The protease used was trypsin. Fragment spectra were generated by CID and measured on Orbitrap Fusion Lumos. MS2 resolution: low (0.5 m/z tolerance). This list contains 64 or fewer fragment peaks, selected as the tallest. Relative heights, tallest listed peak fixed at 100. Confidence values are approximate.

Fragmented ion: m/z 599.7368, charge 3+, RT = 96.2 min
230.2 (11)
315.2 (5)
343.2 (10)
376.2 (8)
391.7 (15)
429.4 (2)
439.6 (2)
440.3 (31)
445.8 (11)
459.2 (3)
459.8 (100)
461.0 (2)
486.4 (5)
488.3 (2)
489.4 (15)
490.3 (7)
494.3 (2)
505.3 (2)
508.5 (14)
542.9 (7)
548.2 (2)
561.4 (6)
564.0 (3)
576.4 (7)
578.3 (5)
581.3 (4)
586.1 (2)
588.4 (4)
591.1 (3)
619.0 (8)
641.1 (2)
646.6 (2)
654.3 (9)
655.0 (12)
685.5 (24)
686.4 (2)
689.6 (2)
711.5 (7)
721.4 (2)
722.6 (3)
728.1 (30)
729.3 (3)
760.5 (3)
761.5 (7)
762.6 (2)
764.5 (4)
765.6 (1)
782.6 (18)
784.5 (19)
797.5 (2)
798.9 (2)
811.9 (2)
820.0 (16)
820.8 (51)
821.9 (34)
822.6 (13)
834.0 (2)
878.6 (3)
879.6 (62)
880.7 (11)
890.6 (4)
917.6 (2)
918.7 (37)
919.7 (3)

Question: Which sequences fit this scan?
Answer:
1. [TMT6plex]-LFAK[TMT6plex]PPPVIK[TMT6plex] (firm, 99%)

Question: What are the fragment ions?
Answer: a1 315.2, b1 343.2, y1 376.2, y5(2+) 391.7, y6(2+) 440.3, b4(2+) 459.8, y2 489.4, b5(2+) 508.5, b3 561.4, y3 588.4, y7(2+) 619.0, y4 685.5, y4+i 686.4, b9(2+) 711.5, y9(2+) 728.1, y5 782.6, y6 879.6, y6+i 880.7, a4 890.6, b4 918.7, b4+i 919.7

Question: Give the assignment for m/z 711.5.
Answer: The signal at m/z 711.5 corresponds to b9(2+), namely the first 9 residues (LFAKPPPVI), charge 2+.